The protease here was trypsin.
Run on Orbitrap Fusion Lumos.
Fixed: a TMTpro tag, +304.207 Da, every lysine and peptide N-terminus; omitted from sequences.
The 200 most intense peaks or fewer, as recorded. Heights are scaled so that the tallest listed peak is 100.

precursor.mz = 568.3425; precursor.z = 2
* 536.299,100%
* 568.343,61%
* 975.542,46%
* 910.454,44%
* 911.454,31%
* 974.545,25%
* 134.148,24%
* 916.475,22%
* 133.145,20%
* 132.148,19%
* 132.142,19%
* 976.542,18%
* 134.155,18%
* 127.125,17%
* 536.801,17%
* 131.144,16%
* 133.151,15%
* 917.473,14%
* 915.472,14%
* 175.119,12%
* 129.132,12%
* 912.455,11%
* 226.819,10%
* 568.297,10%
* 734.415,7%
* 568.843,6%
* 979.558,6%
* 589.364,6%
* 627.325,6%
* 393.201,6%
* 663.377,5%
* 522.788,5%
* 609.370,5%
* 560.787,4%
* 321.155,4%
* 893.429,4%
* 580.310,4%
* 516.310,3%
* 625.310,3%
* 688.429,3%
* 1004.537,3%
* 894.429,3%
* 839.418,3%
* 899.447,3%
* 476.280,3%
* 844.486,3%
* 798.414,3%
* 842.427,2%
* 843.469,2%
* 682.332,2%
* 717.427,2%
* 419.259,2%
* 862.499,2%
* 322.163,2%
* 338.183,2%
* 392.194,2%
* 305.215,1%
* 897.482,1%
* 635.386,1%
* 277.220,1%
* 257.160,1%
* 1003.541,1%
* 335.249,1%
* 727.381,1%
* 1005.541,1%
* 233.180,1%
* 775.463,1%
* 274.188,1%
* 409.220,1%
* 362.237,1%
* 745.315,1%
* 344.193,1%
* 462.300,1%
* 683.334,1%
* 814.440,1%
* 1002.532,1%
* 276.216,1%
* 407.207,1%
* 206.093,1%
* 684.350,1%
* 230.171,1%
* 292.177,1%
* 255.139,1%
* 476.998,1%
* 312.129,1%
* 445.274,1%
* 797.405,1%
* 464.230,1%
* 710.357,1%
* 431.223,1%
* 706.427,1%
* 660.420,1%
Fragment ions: reporter = 127.125, reporter = 129.132, reporter = 131.144, reporter = 132.142, reporter = 132.148, reporter = 133.145, reporter = 133.151, reporter = 134.148, reporter = 134.155, y1 = 175.119, y2-17 = 257.160, y2 = 274.188, tag ion = 305.215, y3-17 = 344.193, b1 = 419.259, y4-17 = 431.223, b2 = 476.280, p^2 = 568.343, p^2+i = 568.843, b3 = 589.364, b4 = 688.429, y7 = 717.427, b5 = 775.463, b6-18 = 844.486, b6 = 862.499
Rank 1: NGLVSSVR (very likely, 90%)
Modified residues: only the fixed ones
Molecular formula: C42[13C]7H87N13[15N]2O15
Theoretical neutral mass: 1134.6682 Da
Mass error: +2.0 ppm
Backbone bonds with an ion: 7 of 7
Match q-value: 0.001
Measured neutral mass: 1134.670 Da